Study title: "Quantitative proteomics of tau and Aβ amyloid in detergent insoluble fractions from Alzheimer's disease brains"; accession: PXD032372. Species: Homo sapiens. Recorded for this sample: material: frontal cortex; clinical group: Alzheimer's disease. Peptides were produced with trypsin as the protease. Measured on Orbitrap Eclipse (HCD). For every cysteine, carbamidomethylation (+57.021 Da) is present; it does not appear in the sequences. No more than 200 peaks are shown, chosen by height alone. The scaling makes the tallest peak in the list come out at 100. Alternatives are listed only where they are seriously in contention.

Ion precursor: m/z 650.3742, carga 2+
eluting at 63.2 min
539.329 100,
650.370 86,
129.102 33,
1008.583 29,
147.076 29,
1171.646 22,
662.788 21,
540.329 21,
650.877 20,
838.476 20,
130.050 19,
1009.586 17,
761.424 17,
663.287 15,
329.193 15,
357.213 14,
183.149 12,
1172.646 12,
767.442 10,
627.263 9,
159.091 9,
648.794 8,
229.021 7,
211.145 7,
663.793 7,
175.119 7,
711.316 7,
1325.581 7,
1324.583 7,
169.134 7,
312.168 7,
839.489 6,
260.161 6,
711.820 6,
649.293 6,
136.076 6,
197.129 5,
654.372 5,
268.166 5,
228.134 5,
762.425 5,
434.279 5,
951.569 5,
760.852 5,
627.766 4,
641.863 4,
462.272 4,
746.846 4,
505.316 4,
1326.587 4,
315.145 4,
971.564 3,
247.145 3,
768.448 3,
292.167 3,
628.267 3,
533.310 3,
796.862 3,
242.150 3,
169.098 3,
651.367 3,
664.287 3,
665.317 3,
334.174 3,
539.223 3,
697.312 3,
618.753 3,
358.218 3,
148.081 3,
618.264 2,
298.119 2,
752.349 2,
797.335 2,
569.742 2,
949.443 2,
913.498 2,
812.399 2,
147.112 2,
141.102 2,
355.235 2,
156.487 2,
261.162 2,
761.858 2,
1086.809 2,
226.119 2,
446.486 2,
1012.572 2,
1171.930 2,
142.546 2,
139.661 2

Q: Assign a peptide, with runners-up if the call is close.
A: KYGLALDPIPGR - firm

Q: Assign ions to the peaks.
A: y5+ 539.329, y10+ 1008.583, y11+ 1171.646, y5+ iso1 540.329, y8+ 838.476, y10+ iso1 1009.586, b7+ 761.424, y3+ 329.193, internal PI-CO 183.149, y11+ iso1 1172.646, y7+ 767.442, internal PI 211.145, y1+ 175.119, y3-NH3+ 312.168, immonium Y 136.076, internal IPG 268.166, b7+ iso1 762.425, a4+ 434.279, y9+ 951.569, precursor-NH3++ 641.863, b4+ 462.272, a5+ 505.316, b9+ 971.564, y7+ iso1 768.448, b2+ 292.167, b5+ 533.310, internal GLA 242.150, internal GLAL 355.235

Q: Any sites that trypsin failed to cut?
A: 1 left uncut: after K1.

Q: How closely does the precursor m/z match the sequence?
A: The computed m/z is 650.3746; the error is therefore -0.6 ppm.

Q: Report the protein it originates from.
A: Protein bassoon (BSN, Q9UPA5), residues 1695 to 1706.

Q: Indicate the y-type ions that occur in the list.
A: y1, y3, y5, y7, y8, y9, y10 and y11.